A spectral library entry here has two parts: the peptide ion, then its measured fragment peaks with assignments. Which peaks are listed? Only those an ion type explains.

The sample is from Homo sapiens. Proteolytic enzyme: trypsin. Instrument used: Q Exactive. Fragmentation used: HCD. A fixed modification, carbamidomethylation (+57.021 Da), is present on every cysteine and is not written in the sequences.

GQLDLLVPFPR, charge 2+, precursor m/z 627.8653
101.071, 11 Q immonium
120.081, 26 F immonium
158.092, 9 a2
169.061, 39 b2-NH3
169.133, 4 int. VP-CO
175.119, 19 y1
186.087, 100 b2
197.128, 9 int. VP
199.180, 9 int. LL-CO
201.123, 11 int. LD-CO
213.159, 4 int. LV
217.133, 6 int. PF-CO
227.175, 10 int. LL
229.118, 17 int. LD
242.150, 3 int. QL
245.128, 5 int. PF
255.145, 35 y2-NH3
272.172, 19 y2
299.171, 12 b3
342.203, 17 int. LDL
357.176, 3 int. QLD
397.171, 8 b4-NH3
414.197, 7 b4
419.240, 5 y3
499.267, 12 y4-NH3
510.257, 4 b5-NH3
516.293, 94 y4
527.282, 4 b5
598.336, 4 y5-NH3
615.361, 50 y5
728.445, 51 y6
841.532, 32 y7
956.556, 42 y8
1069.643, 28 y9
Est. probability: 99%

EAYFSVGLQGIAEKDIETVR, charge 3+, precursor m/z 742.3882
159.113, 14 int. SV-CO
171.113, 21 int. GL
173.092, 51 a2
175.119, 37 y1
183.077, 26 b2-H2O
186.087, 9 int. QG
187.108, 10 int. SV
201.087, 75 b2
201.123, 10 int. TV
207.113, 17 int. AY-CO
235.107, 19 int. AY
242.149, 11 int. LQ
244.129, 27 y4-NH3^2
283.144, 41 int. YF-CO
299.171, 32 int. GLQ
311.139, 16 int. YF
346.140, 25 b3-H2O
356.193, 17 int. GLQG
357.213, 10 int. KDI
364.151, 20 b3
375.236, 14 y3
380.160, 17 int. YFS-H2O
398.171, 8 int. YFS
504.277, 17 y4
530.784, 10 y9^2
587.322, 8 y10^2
615.836, 19 y11^2
617.361, 42 y5
670.864, 8 y12-H2O^2
671.358, 26 y12-NH3^2
679.868, 11 y12^2
732.389, 31 y6
736.412, 13 y13^2
756.409, 8 y14-NH3^2
764.920, 64 y14^2
814.455, 25 y15^2
849.457, 7 y16-NH3^2
857.970, 34 y16^2
860.482, 32 y7
931.504, 14 y17^2
989.527, 37 y8
1004.524, 8 y18-NH3^2
1060.562, 100 y9
1173.645, 21 y10
1230.669, 78 y11
1341.704, 16 y12-NH3
1358.729, 31 y12
1528.833, 15 y14
Est. probability: 99%